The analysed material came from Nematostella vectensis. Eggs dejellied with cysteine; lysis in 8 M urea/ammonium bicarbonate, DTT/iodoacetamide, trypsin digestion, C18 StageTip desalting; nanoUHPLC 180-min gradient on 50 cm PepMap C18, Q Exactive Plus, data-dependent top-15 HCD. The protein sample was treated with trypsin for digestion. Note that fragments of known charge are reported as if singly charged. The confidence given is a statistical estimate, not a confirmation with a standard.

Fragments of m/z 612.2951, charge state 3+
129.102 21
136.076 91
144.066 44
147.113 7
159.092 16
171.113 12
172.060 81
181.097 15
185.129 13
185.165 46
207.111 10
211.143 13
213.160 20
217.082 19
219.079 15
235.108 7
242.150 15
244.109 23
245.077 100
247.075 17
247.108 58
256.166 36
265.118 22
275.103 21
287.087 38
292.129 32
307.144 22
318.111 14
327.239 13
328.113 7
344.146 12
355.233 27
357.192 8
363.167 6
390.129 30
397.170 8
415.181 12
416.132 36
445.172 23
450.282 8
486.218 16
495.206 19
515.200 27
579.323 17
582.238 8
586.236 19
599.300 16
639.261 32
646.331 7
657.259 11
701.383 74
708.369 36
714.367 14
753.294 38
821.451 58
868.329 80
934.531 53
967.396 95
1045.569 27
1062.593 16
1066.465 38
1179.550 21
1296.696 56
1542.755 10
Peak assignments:
- 136.076: Y immonium
- 821.451: y6
- 1296.696: y10
- 934.531: y7
- 708.369: y5
- 390.129: b3-H2O
- 355.233: int QIL
- 1045.569: y8-NH3
- 265.118: a2
- 275.103: b2-H2O
- 129.102: y1-H2O
- 579.323: y4
- 1062.593: y8
- 318.111: int DMA
- 714.367: y11++
- 1542.755: y12
- 450.282: y3
- 147.113: y1
- 363.167: int AYQ
Best match: EYDMAYQILEEFRK
Confidence: firm, 99%
PTMs: none
Monoisotopic mass: 1833.8607 Da
Bond coverage: 10 of 13
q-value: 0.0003
Protein match: N-alpha-acetyltransferase 15, NatA auxiliary subunit (NEMVEDRAFT_v1g107042, A7S752)
Residues: 164-177
Taxon: Nematostella vectensis
Precursor neutral mass: 1833.863 Da
Stretches of unproven order: E1-Y2, A5-Y6, F12-R13